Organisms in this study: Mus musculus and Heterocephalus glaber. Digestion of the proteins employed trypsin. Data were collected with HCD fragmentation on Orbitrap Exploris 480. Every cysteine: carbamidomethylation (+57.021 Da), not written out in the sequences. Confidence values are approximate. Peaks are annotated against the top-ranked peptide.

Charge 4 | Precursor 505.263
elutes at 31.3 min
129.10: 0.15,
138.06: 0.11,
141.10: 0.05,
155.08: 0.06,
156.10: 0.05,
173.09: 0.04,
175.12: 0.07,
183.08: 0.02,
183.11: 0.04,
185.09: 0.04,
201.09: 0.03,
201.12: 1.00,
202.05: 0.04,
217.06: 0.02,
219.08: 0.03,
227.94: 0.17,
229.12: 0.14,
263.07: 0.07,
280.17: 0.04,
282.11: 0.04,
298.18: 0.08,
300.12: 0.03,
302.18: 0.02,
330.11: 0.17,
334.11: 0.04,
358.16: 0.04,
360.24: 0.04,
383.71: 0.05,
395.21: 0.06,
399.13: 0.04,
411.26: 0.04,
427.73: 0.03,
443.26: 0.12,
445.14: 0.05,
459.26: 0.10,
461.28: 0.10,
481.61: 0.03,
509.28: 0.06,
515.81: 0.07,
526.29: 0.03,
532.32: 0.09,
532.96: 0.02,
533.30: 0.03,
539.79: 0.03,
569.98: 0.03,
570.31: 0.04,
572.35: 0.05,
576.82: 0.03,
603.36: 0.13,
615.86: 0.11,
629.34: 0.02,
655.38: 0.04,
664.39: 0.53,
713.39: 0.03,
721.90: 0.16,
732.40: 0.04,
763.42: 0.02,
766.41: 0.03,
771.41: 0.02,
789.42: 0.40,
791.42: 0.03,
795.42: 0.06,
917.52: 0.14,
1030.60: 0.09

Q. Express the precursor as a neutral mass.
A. 2017.023 Da, where the mass equals 4 times (m/z − 1.00728).

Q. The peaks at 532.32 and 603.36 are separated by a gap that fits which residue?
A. Delta = 71.04; match: alanine (A) (residue mass 71.04).

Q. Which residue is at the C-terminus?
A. Residue: arginine (R).

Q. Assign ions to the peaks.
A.
y1 +R	175.12
y3 +GK	360.24
y4 +T	461.28
y5 +A	532.32
y6 +A	603.36
y6++	302.18
y7 +E	732.40
y8 +G	789.42
y8++	395.21
y9 +K	917.52
y9++	459.26
y10 +L	1030.60
y10++	515.81
y11++ +I	572.35
y12++ +S	615.86
y13++ +P	664.39
y13+++	443.26
y14++ +D	721.90
y14+++	481.61
y15++ +M[Oxidation]	795.42
b2 +DI	229.12
b3 +E	358.16
y8-H2O	771.41
y13-H2O++	655.38
y14-NH3++	713.39
y15-CH4SO++	763.42
a2	201.12
internal AT-H2O	155.08
internal AT	173.09
internal EA-H2O	183.08
internal PS	185.09
internal EA	201.09
internal AM[Oxidation]	219.08
internal M[Oxidation]D	263.07
internal PSI-H2O	280.17
internal PSI	298.18
internal AM[Oxidation]D	334.11
internal PSIL	411.26

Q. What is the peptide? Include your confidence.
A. DIEAM[Oxidation]DPSILKGEAATGKR, 99%

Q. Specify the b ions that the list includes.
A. b2 and b3.

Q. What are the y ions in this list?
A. y1, y3, y4, y5, y6, y7, y8, y9, y10, y11, y12, y13, y14 and y15.